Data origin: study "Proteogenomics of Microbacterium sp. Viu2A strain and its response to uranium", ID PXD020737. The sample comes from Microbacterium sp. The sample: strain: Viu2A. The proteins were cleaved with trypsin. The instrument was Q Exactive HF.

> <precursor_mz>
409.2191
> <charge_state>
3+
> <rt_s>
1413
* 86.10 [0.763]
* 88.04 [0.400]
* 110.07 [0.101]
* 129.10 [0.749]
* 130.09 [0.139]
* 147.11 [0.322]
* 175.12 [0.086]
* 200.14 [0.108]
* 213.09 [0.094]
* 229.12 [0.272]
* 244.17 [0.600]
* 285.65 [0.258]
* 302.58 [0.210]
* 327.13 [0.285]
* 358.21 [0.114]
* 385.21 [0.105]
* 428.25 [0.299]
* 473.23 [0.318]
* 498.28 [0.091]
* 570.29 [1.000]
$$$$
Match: AKVELDPDNPK
Confidence in the match: 99%
Elemental formula: C53H88N14O19; Calculated mass: 1224.6350 Da; Precursor mass error: +0.4 ppm; Intensity explained: 91%; Source protein: DNA-binding response regulator MtrA (mtrA, A0A4Y4B8L0); Protein positions: 200-210; Precursor neutral mass: 1224.635 Da; Order not shown by the fragments: A1-K2, V3-E4, L5-D6
Assigned peaks:
86.10 → immonium L/I
88.04 → immonium D
129.10 → y1-H2O+
130.09 → y1-NH3+
147.11 → y1+
200.14 → b2+
213.09 → internal DP
229.12 → internal VE
244.17 → y2+
285.65 → y5++
327.13 → internal PDN
358.21 → y3+
428.25 → b4+
473.23 → y4+
570.29 → y5+